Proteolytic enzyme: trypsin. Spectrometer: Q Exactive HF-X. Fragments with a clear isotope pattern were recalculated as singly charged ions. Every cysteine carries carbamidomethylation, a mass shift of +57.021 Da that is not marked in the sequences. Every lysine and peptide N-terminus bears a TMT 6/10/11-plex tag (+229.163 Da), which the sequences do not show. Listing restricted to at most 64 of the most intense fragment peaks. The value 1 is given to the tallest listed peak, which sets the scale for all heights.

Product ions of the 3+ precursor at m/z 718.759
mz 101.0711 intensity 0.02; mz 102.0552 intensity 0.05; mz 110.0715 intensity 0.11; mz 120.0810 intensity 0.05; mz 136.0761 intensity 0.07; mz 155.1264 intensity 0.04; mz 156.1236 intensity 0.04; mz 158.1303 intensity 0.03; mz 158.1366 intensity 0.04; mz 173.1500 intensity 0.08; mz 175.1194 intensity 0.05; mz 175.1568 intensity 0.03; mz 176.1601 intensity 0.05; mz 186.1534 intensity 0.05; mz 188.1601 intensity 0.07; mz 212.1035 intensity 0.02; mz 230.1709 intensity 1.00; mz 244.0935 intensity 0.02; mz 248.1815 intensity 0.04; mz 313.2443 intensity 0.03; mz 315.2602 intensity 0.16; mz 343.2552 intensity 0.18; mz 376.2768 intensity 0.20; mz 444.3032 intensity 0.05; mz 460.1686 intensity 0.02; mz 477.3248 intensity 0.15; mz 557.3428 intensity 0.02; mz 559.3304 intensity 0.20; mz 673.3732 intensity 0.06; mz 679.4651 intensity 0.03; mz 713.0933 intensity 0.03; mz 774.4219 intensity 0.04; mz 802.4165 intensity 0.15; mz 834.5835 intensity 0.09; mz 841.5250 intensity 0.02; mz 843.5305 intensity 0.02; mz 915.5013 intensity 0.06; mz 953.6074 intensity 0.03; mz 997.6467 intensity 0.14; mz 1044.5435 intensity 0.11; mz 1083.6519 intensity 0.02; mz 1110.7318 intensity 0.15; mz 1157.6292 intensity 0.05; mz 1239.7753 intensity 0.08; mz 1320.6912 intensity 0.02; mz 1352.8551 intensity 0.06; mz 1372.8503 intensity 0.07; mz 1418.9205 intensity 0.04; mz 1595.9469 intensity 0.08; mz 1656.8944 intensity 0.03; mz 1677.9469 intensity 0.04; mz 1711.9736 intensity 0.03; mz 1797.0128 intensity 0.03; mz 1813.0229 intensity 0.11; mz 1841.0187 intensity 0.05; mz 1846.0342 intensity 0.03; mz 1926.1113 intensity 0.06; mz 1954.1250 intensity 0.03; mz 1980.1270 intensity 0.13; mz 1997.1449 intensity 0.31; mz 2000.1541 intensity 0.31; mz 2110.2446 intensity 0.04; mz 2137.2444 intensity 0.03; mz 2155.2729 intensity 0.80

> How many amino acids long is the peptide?
Length: 12 residues.

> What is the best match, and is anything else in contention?
ITDNELELYKTK
Confidence: near certain

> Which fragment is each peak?
mz,ion
102.0552,imm E
136.0761,imm Y
230.1709,cleaved tag
315.2602,a(1)
343.2552,b(1)
376.2768,y(1)
444.3032,b(2)
460.1686,internal-TDNE
477.3248,y(2)
559.3304,b(3)
673.3732,b(4)
774.4219,a(5)
802.4165,b(5)
834.5835,y(3)
915.5013,b(6)
997.6467,y(4)
1044.5435,b(7)
1110.7318,y(5)
1157.6292,b(8)
1239.7753,y(6)
1320.6912,b(9)
1352.8551,y(7)
1595.9469,y(9)
1677.9469,b(10)